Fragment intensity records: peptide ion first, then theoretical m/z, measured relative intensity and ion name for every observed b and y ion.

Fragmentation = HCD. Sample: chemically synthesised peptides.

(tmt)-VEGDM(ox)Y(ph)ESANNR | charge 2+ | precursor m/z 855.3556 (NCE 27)
175.119 29 y1
289.162 17 y2
329.239 63 b1
403.205 15 y3
458.281 66 b2
474.242 12 y4
515.303 11 b3
561.274 45 y5
630.330 100 b4
690.317 6 y6
933.346 7 y7
1080.382 62 y8
1149.437 22 b7
1252.430 37 y10
1307.506 10 b9
1381.473 17 y11
1535.592 13 b11

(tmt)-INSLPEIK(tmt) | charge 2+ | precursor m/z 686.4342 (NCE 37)
343.254 26 b1
376.276 33 y1
457.297 20 b2
489.360 26 y2
544.329 52 b3
618.402 4 y3
657.413 48 b4
715.455 100 y4
754.466 1 b5
828.539 9 y5
883.509 16 b6
915.571 8 y6
996.593 7 b7
1029.614 16 y7

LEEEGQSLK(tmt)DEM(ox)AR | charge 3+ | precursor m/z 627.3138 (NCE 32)
175.119 19 y1
243.134 57 b2
246.156 3 y2
372.177 10 b3
497.763 17 y6++
522.234 11 y4
554.305 13 y7++
597.821 41 y8++
637.261 6 y5
661.850 8 y9++
690.361 63 y10++
744.375 6 b11++
754.882 44 y11++
819.404 100 y12++
883.925 38 y13++

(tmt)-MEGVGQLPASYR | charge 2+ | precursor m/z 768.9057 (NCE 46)
175.119 95 y1
338.182 17 y2
361.211 52 b1
425.214 10 y3
490.253 68 b2
496.251 6 y4
547.275 100 b3
593.304 37 y5
646.343 63 b4
703.365 65 b5
706.388 9 y6
831.423 75 b6
834.447 3 y7
891.468 10 y8
944.507 8 b7
1047.558 13 y10
1176.601 5 y11

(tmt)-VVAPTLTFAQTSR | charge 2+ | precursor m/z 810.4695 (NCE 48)
175.119 25 y1
262.151 9 y2
329.239 100 b1
363.199 5 y3
428.307 42 b2
491.257 2 y4
499.344 30 b3
562.294 3 y5
697.445 9 b5
709.363 2 y6
810.410 1 y7
810.529 1 b6
923.495 1 y8
1121.595 2 y10

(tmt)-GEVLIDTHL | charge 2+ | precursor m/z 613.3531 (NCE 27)
269.161 60 y2
370.208 76 y3
416.234 4 b2
485.235 11 y4
515.303 7 b3
547.806 100 b8++
598.320 4 y5
628.387 19 b4
711.404 1 y6
741.471 13 b5
810.472 1 y7
856.498 61 b6
957.545 45 b7

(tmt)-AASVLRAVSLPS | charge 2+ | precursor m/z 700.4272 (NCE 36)
203.103 100 y2
301.207 24 b1
316.187 5 y3
372.244 12 b2
414.269 16 b6++
449.787 6 b7++
459.276 7 b3
499.321 9 b8++
542.837 37 b9++
558.345 15 b4
599.379 38 b10++
647.906 10 b11++
671.429 8 b5
729.425 2 y7
827.530 1 b6
842.509 2 y8
941.578 2 y9
997.636 1 b8
1028.610 5 y10
1084.668 4 b9
1099.647 9 y11
1197.752 7 b10

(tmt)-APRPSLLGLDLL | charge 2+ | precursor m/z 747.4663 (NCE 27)
245.186 4 y2
301.207 11 b1
482.811 2 b7++
511.321 1 b8++
554.361 3 b3
567.863 7 b9++
625.377 100 b10++
681.919 45 b11++
964.614 1 b7
1134.720 1 b9
1193.725 4 y11
1249.747 2 b10

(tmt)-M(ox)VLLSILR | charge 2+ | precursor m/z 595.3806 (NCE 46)
175.119 100 y1
288.203 11 y2
377.206 9 b1
401.287 8 y3
476.274 11 b2
488.319 10 y4
589.358 8 b3
601.403 11 y5
702.442 5 b4
714.487 15 y6
789.474 5 b5
813.556 23 y7

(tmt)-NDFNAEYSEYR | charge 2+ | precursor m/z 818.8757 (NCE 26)
175.119 30 y1
338.182 100 y2
344.213 17 b1
459.240 72 b2
467.225 3 y3
554.257 5 y4
606.308 11 b3
717.320 34 y5
720.351 16 b4
791.389 17 b5
917.400 9 y7
920.431 52 b6
1031.443 11 y8
1083.495 19 b7
1170.526 9 b8
1178.511 56 y9
1293.538 14 y10
1299.569 57 b9
1462.632 15 b10

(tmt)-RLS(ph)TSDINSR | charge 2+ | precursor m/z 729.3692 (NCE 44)
175.119 69 y1
262.151 13 y2
376.194 9 y3
386.271 44 b1
489.278 100 y4
499.355 6 b2
604.305 6 y5
691.337 6 y6
792.385 8 y7

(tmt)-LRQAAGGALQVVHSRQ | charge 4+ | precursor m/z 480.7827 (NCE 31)
147.076 1 y1
250.181 2 b2++
264.138 20 y4++
303.178 1 y2
313.672 10 y5++
363.206 3 y6++
390.210 18 y3
427.236 2 y7++
442.269 8 b7++
477.788 87 b8++
510.974 2 b13+++
527.268 64 y4
534.330 74 b9++
576.318 2 y11++
592.018 1 b15+++
598.359 100 b10++
611.836 1 y12++
626.337 31 y5
647.893 29 b11++
697.427 5 b12++
725.405 13 y6
853.464 2 y7
954.568 3 b8
1067.652 2 b9
1195.711 1 b10

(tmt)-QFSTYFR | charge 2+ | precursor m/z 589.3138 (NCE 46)
175.119 100 y1
322.187 11 y2
358.229 67 b1
485.251 5 y3
505.297 27 b2
592.329 36 b3
673.330 6 y5
693.377 21 b4
820.399 9 y6

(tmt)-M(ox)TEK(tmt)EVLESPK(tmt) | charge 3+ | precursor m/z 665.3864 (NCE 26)
376.276 10 y1
377.206 11 b1
473.328 66 y2
478.253 3 b2
482.781 10 b4++
515.803 4 y7++
547.302 47 b5++
560.361 67 y3
596.836 80 b6++
607.296 7 b3
653.378 97 b7++
689.403 57 y4
694.432 29 y8++
717.899 100 b8++
758.953 26 y9++
761.415 81 b9++
802.487 50 y5
809.477 32 y10++
901.556 21 y6
1030.598 8 y7